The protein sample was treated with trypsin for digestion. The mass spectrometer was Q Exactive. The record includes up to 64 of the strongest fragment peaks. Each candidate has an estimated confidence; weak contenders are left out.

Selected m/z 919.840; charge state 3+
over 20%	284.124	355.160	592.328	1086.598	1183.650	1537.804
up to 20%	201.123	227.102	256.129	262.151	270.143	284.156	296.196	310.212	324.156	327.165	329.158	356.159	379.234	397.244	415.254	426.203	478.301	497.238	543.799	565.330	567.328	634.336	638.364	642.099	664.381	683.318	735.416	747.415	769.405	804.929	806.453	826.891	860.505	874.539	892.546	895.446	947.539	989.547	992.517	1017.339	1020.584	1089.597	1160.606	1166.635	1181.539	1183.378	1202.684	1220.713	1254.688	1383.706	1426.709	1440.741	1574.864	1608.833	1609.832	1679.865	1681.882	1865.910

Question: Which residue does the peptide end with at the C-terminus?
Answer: That is arginine (R).

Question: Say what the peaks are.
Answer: b2 at 201.123, internal PE at 227.102, y2 at 262.151, internal TPA at 270.143, internal PGE at 284.124, b3-18 at 296.196, internal PLV at 310.212, internal PPE at 324.156, internal WAA at 329.158, internal APGE at 355.160, internal PAPL at 379.234, b4-18 at 397.244, b4 at 415.254, internal PAPLV at 478.301, y9^2 at 543.799, b6-18 at 565.330, internal PLVWA at 567.328, y10^2 at 592.328, y5 at 634.336, internal PLVWAA at 638.364, internal PAPLVW at 664.381, y6 at 747.415, y14^2 at 769.405, y15^2 at 804.929, y7 at 860.505, b9-18 at 874.539, b9 at 892.546, y8 at 989.547, y9 at 1086.598, y10-17 at 1166.635, y10 at 1183.650, b12-18 at 1202.684, b12 at 1220.713, y11 at 1254.688, y12 at 1383.706, y13 at 1440.741, y14 at 1537.804, b16 at 1574.864, y15 at 1608.833, y15+i at 1609.832, y16 at 1679.865

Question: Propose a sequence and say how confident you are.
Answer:
1. ISLTPAPLVWAAPGEAPPELLC[Carbamidomethyl]LVSR | 0.99

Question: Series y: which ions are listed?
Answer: y2, y5, y6, y7, y8, y9, y10, y11, y12, y13, y14, y15 and y16.

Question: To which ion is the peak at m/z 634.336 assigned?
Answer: m/z 634.336 is y5: the last 5 residues (CLVSR), charge 1+.

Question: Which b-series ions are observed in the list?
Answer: b2, b4, b9, b12 and b16.